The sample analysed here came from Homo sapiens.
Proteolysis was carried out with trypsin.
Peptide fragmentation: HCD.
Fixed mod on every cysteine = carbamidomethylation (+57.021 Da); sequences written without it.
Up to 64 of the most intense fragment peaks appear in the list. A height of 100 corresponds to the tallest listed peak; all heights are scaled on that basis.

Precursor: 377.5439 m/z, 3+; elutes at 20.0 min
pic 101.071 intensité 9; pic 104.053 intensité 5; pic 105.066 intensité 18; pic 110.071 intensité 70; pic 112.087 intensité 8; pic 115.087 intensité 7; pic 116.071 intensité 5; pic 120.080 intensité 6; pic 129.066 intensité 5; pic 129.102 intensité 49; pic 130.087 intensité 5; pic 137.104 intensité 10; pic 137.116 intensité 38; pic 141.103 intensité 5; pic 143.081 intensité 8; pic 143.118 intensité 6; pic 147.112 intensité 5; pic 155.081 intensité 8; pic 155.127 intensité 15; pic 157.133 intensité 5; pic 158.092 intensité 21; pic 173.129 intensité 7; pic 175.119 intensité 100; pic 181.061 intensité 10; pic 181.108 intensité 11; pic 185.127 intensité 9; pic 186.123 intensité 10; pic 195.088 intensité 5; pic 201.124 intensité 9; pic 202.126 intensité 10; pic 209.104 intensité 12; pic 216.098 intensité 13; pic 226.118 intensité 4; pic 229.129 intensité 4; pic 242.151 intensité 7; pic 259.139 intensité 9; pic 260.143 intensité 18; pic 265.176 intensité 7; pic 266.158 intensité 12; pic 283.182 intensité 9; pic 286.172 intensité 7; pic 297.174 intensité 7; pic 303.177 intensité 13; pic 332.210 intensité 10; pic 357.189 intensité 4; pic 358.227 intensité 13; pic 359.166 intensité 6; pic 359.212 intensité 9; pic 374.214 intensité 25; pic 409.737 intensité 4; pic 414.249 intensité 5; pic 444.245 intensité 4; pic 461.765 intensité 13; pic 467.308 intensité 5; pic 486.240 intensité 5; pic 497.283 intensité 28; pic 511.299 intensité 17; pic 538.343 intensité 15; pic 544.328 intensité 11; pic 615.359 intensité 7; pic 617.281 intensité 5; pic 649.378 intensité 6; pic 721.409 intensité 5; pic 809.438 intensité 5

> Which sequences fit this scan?
1. HASPARPPAAR (0.99)

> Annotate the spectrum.
- 175.119: y(1)
- 110.071: H immonium
- 497.283: y(10)^2+
- 158.092: y(1)-NH3
- 511.299: y(5)
- 461.765: y(9)^2+
- 209.104: b(2)
- 181.108: a(2)
- 112.087: R-NH3 immonium
- 414.249: y(4)
- 721.409: y(7)-NH3
- 409.737: y(8)-NH3^2+
- 229.129: y(2)-NH3

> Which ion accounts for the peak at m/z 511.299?
m/z 511.299 = y(5); the last 5 residues (PPAAR), charge 1+.

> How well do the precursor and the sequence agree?
The deviation from the calculated m/z of 377.5441 is -0.5 ppm.

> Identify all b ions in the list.
b2.

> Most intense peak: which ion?
m/z 175.119 represents y(1), namely the last residue (R), charge 1+.